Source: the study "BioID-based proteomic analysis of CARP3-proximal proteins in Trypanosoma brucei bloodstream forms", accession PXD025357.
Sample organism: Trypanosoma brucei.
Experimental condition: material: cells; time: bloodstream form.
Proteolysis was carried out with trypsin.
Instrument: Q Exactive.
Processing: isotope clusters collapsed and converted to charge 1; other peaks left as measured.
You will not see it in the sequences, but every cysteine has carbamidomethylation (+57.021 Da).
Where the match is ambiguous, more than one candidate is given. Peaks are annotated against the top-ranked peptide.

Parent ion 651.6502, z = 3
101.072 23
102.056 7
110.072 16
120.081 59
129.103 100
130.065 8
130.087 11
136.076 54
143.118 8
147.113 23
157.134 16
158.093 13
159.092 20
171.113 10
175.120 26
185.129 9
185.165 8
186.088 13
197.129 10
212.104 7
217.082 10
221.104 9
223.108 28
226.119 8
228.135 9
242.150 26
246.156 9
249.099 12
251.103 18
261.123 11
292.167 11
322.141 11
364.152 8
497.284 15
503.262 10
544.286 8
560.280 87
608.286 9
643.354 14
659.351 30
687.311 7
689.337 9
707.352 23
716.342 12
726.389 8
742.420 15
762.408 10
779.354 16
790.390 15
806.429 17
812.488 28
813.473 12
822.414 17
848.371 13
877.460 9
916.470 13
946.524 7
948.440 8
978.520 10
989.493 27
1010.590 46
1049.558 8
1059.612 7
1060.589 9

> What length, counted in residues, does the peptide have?
Length: 17 residues.

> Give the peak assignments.
imm Q 101.07
imm F 120.08
y1-NH3 158.09
y1 175.12
b2-CH4SO 197.13
b2 261.12
y9^2+ 503.26
y5-CH4SO 544.29
y10^2+ 560.28
y5 608.29
y6-CH4SO 643.35
b6 687.31
y6-H2O 689.34
y6 707.35
y7-CH4SO 742.42
y7 806.43
y8 877.46
b8 948.44

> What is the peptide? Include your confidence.
LM(+15.99)SNPQFNQAVVQM(+15.99)ASR - 99%

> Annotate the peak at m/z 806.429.
That's y7 at m/z 806.429, in other words the last 7 residues (VVQMASR), charge 1+.